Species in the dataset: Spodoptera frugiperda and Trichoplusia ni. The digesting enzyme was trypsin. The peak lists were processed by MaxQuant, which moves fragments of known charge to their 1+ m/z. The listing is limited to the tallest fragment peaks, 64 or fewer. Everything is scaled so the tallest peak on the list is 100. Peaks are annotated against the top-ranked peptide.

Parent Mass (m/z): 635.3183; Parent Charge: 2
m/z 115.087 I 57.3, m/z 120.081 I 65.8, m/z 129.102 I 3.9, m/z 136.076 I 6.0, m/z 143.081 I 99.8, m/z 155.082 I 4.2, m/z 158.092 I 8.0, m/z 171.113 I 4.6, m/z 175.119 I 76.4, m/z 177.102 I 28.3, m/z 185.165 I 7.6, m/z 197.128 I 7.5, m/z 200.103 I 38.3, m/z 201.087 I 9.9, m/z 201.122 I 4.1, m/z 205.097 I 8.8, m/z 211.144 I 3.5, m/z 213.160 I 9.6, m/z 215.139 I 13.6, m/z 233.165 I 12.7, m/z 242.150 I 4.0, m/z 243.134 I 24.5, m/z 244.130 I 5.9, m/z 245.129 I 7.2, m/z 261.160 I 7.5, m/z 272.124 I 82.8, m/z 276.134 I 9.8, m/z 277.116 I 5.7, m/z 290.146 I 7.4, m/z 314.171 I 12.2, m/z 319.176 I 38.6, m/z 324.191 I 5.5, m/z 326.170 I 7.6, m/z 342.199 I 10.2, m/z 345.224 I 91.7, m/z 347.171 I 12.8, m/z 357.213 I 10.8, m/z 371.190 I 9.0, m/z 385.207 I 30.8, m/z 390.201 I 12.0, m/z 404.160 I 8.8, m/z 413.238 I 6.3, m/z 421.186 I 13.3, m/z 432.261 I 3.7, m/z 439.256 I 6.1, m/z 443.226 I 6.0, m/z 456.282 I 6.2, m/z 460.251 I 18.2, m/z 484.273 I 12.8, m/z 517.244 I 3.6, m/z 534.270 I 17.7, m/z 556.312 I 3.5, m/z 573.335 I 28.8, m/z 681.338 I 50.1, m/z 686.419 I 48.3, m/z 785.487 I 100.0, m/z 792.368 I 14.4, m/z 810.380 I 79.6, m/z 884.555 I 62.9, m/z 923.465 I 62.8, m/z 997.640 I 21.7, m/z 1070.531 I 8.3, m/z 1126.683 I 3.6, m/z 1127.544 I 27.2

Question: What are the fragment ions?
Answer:
y1 175.119
y2 290.146
y3 421.186
y4 534.270
y5 681.338
y6 810.380
y7 923.465
y8 1070.531
b2 143.081
b3 200.103
b4 347.171
b5 460.251
y1-NH3 158.092
y3-NH3 404.160
y4-NH3 517.244
y6-H2O 792.368
a2 115.087
a4 319.176
a5 432.261
GF-CO internal 177.102
GF internal 205.097
IE-CO internal 215.139
FI-CO internal 233.165
IE internal 243.134
FI internal 261.160
AGF internal 276.134
EF internal 277.116
FIE internal 390.201
immonium F 120.081

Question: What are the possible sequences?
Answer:
1. AAGFIEFLMDR	almost certain

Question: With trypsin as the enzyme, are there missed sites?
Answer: No missed cleavages.

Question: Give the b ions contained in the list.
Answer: b2, b3, b4 and b5.

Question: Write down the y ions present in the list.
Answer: y1, y2, y3, y4, y5, y6, y7 and y8.